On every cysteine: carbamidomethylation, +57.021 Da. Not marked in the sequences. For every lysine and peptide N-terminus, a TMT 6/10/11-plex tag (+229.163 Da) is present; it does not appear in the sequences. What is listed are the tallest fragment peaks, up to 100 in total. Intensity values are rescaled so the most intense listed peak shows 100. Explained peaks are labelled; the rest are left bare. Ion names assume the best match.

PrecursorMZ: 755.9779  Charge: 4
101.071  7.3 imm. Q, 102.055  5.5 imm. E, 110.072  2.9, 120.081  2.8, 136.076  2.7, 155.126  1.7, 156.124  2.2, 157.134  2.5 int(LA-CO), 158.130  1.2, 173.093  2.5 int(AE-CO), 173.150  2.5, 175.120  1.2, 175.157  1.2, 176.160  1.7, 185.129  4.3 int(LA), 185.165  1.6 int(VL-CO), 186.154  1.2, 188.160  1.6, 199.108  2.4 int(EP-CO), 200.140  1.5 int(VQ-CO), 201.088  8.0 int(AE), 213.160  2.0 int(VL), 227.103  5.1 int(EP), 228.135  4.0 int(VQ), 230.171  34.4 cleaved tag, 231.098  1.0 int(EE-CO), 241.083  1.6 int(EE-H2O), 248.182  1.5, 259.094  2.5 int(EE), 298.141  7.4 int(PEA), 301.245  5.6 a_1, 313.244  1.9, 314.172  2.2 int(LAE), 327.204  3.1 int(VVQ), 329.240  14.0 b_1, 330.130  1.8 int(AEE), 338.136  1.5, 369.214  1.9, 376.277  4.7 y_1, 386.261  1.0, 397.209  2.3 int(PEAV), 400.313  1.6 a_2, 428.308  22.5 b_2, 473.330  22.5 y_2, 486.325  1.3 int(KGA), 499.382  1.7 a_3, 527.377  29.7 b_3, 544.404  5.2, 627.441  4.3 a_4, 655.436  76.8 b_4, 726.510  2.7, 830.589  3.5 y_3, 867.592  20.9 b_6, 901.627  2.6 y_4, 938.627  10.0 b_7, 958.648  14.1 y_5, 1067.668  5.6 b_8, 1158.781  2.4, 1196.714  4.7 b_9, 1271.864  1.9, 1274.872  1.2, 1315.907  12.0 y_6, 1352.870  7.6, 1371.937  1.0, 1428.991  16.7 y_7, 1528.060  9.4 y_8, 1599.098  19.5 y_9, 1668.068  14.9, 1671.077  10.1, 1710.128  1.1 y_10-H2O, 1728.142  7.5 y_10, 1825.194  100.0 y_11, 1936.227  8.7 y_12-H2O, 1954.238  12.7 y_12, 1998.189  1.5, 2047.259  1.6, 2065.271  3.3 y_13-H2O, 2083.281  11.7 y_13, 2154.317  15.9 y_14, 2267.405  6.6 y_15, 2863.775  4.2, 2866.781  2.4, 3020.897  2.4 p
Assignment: VVVQVLAEEPEAVLKGAKPK
Certainty: very strong, 99%
Mods: only the fixed ones
Chemical formula: C128[13C]16H246N28[15N]4O36
Monoisotopic mass: 3019.8821 Da
Intensity explained: 87%
Backbone bonds with an ion: 19 of 19
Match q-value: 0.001
Source protein: Fatty acid synthase (FASN, P49327)
Order taken from the database: none

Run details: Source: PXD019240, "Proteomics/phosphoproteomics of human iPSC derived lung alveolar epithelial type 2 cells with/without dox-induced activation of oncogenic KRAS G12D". This one is from Homo sapiens. Tryptic digestion, TMT 10-plex labelling of eight samples, pooling, basic reversed-phase HPLC into 12 fractions; each fraction analysed directly for proteome and after phosphopeptide enrichment; HCD on Q Exactive HF-X; MaxQuant/Andromeda peak lists. The sample: strain: iPSC line with NKX2-1 GFP and SFTPC tdTomato reporters; material: iPSC-derived alveolar epithelial type 2 cells; genotype: doxycycline-inducible KRAS G12D in AAVS1; extract: whole proteome; tmt mix: doxycycline vs vehicle. Proteins were proteolysed with trypsin. Note that the instrument was Q Exactive HF-X. Note that fragments of known charge are reported as if singly charged.